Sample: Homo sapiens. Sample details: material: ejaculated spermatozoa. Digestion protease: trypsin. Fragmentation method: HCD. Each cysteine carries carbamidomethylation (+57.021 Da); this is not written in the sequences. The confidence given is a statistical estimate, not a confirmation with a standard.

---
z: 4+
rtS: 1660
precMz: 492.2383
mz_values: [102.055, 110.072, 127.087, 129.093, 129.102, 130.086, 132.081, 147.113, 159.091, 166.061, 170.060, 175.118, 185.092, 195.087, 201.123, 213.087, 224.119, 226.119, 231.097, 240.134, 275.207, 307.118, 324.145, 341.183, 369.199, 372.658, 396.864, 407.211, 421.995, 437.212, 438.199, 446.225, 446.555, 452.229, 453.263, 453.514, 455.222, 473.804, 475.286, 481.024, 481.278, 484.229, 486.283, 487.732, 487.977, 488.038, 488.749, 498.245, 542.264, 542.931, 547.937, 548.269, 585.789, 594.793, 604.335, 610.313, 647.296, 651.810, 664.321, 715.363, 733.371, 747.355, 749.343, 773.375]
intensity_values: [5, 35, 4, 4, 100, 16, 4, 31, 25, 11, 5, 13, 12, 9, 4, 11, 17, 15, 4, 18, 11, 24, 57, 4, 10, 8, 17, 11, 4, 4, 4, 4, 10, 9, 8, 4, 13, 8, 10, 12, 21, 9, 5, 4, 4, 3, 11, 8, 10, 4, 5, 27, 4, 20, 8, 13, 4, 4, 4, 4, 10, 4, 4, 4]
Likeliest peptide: WHPDKNPDN(+0.98)KEEAEKK [98%]
Modified residues: deamidation on N9 | Intensity explained: 59% | Backbone bonds with an ion: 10 of 15 | From protein: DnaJ homolog subfamily B member 8 (DNAJB8, Q8NHS0) | Protein positions: 30-45 | Neutral mass: 1964.924 Da
Labelled peaks:
Imm-E	102.06
Imm-H	110.07
y1-H2O	129.10
y1-NH3	130.09
y1	147.11
Imm-W	159.09
internal PD-CO	185.09
internal PD	213.09
y2	275.21
b2	324.15
internal PDK	341.18
y10(3+)	396.86
internal PDKN	455.22
y4	475.29
precursor-H2O(4+)	487.73
precursor-NH3(4+)	487.98
y8(2+)	488.75
y14(3+)	548.27
y10-H2O(2+)	585.79
y10(2+)	594.79
y5	604.34
b5-NH3	647.30
y11(2+)	651.81
b5	664.32
y6-H2O	715.36
y6	733.37
y13(2+)	773.38